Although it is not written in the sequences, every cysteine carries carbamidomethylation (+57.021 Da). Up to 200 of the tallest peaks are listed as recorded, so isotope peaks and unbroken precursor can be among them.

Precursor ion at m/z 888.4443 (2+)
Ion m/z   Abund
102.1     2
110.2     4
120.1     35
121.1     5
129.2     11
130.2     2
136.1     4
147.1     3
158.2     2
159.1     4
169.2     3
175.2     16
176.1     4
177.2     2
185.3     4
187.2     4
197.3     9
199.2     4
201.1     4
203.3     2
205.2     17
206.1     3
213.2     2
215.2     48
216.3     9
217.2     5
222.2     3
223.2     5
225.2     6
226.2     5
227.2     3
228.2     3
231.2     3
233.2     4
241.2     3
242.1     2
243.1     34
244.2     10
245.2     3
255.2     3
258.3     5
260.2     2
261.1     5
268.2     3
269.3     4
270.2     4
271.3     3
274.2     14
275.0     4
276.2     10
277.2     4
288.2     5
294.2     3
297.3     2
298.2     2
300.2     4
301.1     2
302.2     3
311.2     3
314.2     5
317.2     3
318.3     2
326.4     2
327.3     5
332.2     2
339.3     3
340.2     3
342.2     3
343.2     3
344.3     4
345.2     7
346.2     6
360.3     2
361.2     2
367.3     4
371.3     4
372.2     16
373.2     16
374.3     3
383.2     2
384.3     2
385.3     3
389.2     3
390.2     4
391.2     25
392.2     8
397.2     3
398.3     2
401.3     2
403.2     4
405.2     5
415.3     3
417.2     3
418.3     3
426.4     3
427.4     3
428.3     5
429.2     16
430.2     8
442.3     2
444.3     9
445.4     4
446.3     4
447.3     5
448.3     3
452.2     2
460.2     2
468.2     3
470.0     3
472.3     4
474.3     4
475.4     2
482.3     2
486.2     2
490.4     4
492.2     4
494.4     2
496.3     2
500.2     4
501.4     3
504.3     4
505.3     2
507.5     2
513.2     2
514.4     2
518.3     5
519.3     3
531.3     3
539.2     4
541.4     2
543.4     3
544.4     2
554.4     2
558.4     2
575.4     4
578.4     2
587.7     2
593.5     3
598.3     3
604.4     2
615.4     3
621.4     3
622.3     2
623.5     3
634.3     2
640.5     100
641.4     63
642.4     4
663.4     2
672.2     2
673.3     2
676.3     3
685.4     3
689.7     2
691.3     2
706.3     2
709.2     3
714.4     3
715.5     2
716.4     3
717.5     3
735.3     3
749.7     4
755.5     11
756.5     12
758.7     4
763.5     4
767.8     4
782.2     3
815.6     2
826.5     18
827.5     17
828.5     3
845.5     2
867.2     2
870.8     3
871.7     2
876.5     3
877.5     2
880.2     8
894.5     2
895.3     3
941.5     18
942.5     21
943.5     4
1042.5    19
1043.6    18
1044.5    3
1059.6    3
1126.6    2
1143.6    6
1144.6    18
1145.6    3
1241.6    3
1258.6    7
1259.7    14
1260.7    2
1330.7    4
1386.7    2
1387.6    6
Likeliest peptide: EIFGADTTDADPVAVVR - very high
Theoretical neutral mass: 1774.8737 Da
Precursor mass error: +0.2 ppm
Neutral mass: 1774.874 Da
Ions assigned: 175.2 is y1, 274.2 is y2, 373.2 is y3, 444.3 is y4, 543.4 is y5, 640.5 is y6, 755.5 is y7, 826.5 is y8, 941.5 is y9, 1042.5 is y10, 1143.6 is y11, 1258.6 is y12, 1386.7 is y14, 243.1 is b2, 390.2 is b3, 447.3 is b4, 518.3 is b5, 158.2 is y1-17, 1241.6 is y12-17, 225.2 is b2-18, 372.2 is b3-18, 429.2 is b4-18, 500.2 is b5-18, 716.4 is b7-18, 102.1 is a1, 215.2 is a2, 120.1 is F immonium, 374.3 is y3 isotope

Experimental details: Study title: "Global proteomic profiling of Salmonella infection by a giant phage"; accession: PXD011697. Organism: Salmonella phage SPN3US. Conditions of this sample: material: cells; medium: M9CA medium with glucose. The digestion used trypsin. Instrument used: Orbitrap Fusion Lumos. Fragment tolerance: 0.5 m/z.